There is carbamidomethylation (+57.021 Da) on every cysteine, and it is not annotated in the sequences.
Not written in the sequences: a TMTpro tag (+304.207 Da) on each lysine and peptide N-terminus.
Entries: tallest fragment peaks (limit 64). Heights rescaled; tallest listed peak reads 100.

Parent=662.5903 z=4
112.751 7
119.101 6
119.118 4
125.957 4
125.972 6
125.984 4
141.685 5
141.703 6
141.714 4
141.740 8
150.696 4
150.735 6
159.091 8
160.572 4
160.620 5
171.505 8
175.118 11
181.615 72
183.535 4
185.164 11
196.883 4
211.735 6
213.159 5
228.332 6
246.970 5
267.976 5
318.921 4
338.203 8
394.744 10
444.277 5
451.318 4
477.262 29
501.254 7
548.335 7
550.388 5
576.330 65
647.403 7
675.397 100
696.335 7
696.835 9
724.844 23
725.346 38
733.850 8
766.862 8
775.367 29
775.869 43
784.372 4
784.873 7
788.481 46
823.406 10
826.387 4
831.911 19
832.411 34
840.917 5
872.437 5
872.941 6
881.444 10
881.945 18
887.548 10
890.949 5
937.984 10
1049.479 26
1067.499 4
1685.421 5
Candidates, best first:
- GDVVIVLTGWRPGS[Phospho]GFTNTMR (confidence 0.85)
- GDVVIVLTGWRPGSGFT[Phospho]NTMR (confidence 0.05)
Precursor error: +0.3 ppm; Bonds covered: 7 of 20; Organism: Homo sapiens; Measured neutral mass: 2646.332 Da; Residues the ladder does not order: G1-D2, L7-S14, G15-M20
Peak assignments (best match):
112.751 7 <none>
119.101 6 <none>
119.118 4 <none>
125.957 4 <none>
125.972 6 <none>
125.984 4 <none>
141.685 5 <none>
141.703 6 <none>
141.714 4 <none>
141.740 8 <none>
150.696 4 <none>
150.735 6 <none>
159.091 8 <immonium W>
160.572 4 <none>
160.620 5 <none>
171.505 8 <none>
175.118 11 <y1>
181.615 72 <none>
183.535 4 <none>
185.164 11 <internal VI-CO>
196.883 4 <none>
211.735 6 <none>
213.159 5 <internal VI>
228.332 6 <none>
246.970 5 <none>
267.976 5 <none>
318.921 4 <none>
338.203 8 <none>
394.744 10 <none>
444.277 5 <none>
451.318 4 <none>
477.262 29 <b2>
501.254 7 <internal TGWR>
548.335 7 <a3>
550.388 5 <none>
576.330 65 <b3>
647.403 7 <a4>
675.397 100 <b4>
696.335 7 <y12-H3PO4^2>
696.835 9 <y12-H3PO4^2+i>
724.844 23 <y13-H3PO4^2>
725.346 38 <y13-H3PO4^2+i>
733.850 8 <none>
766.862 8 <none>
775.367 29 <y14-H3PO4^2>
775.869 43 <y14-H3PO4^2+i>
784.372 4 <none>
784.873 7 <none>
788.481 46 <b5>
823.406 10 <none>
826.387 4 <y7>
831.911 19 <y15-H3PO4^2>
832.411 34 <y15-H3PO4^2+i>
840.917 5 <none>
872.437 5 <none>
872.941 6 <none>
881.444 10 <y16-H3PO4^2>
881.945 18 <y16-H3PO4^2+i>
887.548 10 <b6>
890.949 5 <none>
937.984 10 <y17-H3PO4^2>
1049.479 26 <y10-H3PO4>
1067.499 4 <none>
1685.421 5 <none>

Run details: Sample from Homo sapiens. Recorded for this sample: strain: RPE1; material: cells; tmt mix: wild type and Cdh1 mutant, barasertib and untreated. Proteins were digested with trypsin. Peptides were fragmented with HCD and the spectra were recorded on Orbitrap Eclipse.